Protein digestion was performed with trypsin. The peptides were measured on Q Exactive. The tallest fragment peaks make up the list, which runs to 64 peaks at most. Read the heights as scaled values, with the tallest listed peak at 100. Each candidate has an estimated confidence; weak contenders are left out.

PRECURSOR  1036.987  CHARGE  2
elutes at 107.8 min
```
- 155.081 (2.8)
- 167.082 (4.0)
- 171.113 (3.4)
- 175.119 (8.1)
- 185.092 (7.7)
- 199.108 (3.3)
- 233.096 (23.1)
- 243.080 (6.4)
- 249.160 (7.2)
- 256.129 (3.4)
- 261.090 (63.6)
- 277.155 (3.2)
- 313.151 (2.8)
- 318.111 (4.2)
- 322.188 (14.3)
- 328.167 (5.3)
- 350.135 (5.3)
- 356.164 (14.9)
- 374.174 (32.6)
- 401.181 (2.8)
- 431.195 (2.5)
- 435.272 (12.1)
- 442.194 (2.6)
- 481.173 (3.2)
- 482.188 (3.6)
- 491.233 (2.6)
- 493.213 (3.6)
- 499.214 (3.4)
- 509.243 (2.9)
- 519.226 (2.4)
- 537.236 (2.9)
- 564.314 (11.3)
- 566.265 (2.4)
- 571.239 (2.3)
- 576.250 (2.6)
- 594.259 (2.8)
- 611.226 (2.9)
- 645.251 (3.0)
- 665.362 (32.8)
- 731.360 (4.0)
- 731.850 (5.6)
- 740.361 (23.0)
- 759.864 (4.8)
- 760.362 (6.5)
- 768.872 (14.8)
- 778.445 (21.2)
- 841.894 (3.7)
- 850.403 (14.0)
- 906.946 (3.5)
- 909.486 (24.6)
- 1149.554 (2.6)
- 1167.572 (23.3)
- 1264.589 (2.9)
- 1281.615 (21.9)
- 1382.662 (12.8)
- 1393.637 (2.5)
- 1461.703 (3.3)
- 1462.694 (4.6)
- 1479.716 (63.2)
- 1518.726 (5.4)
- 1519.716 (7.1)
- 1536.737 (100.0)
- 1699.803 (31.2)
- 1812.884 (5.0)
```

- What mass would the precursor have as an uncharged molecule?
  Taking the proton mass 1.00728 off the m/z and then multiplying by 2 gives 2071.959 Da.

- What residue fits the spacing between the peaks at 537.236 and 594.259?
  The gap comes to 57.023. The residue that fits is glycine (G), residue mass 57.021.

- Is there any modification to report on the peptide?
  The answer is no.

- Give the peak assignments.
  175.119: y1; 322.188: y2; 435.272: y3; 564.314: y4; 665.362: y5; 778.445: y6; 909.486: y7; 1167.572: y9; 1281.615: y10; 1382.662: y11; 1479.716: y12; 740.361: y12²⁺; 1536.737: y13; 768.872: y13²⁺; 1699.803: y14; 850.403: y14²⁺; 1812.884: y15; 906.946: y15²⁺; 261.090: b2; 374.174: b3; 537.236: b4; 594.259: b5; 1149.554: y9-H2O; 1264.589: y10-NH3; 1461.703: y12-H2O; 1462.694: y12-NH3; 731.360: y12-H2O²⁺; 731.850: y12-NH3²⁺; 1518.726: y13-H2O; 1519.716: y13-NH3; 759.864: y13-H2O²⁺; 760.362: y13-NH3²⁺; 841.894: y14-NH3²⁺; 243.080: b2-H2O; 356.164: b3-H2O; 519.226: b4-H2O; 576.250: b5-H2O; 233.096: a2; 509.243: a4; 566.265: a5; 155.081: internal GP; 171.113: internal PT-CO; 199.108: internal PT; 249.160: internal LY-CO; 256.129: internal GPT; 277.155: internal LY; 313.151: internal PTN; 442.194: internal PTNE; 571.239: internal PTNEE

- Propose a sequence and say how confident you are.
  EMLYGPTNEEMITEIFR (prob. 99%)

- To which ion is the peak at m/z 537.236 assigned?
  You are looking at b4 at m/z 537.236, which corresponds to the first 4 residues (EMLY), charge 1+.

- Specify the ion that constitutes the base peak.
  At m/z 1536.737 the ion is y13, which denotes the last 13 residues (GPTNEEMITEIFR), charge 1+.

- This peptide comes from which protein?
  Proline--tRNA ligase (proS, A0ABX6EES4, Methylocystis rosea), residues 103 to 119.

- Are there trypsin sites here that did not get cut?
  None.